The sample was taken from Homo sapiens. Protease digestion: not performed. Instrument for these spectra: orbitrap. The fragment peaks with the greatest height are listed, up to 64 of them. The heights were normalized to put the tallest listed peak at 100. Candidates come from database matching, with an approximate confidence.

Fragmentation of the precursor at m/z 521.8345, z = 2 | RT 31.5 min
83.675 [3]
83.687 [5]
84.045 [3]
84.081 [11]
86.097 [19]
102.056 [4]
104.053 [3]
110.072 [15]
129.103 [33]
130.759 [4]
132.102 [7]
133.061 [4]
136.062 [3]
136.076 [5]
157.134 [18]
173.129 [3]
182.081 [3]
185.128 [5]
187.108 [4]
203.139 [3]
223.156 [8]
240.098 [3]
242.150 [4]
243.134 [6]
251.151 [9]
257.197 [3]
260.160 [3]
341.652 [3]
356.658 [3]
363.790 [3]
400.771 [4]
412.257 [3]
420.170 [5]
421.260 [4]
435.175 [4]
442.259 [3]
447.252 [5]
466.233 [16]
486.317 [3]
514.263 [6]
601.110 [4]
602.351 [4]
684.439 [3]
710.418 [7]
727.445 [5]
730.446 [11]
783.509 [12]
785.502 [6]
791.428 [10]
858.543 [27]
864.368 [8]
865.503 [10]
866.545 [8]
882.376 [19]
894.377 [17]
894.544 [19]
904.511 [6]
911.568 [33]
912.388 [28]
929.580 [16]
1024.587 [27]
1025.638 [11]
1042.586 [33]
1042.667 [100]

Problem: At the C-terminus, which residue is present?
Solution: It is leucine or isoleucine (L/I).

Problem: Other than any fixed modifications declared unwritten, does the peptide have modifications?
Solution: Modifications to report: none.

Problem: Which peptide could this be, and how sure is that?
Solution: ALKKKDVQL
Est. probability: 99%
Not ruled out: none

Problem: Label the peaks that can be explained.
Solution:
1042.67: precursor
911.57: b8
858.54: y7
894.54: b8-NH3
86.10: L/I immonium
157.13: a2
783.51: b7
84.08: K-NH3 immonium
730.45: y6
132.10: y1
243.13: y2-NH3
185.13: b2
242.15: y2-H2O
602.35: y5
421.26: y7-NH3^2
684.44: b6
84.05: Q-NH3 immonium
260.16: y2
486.32: y8^2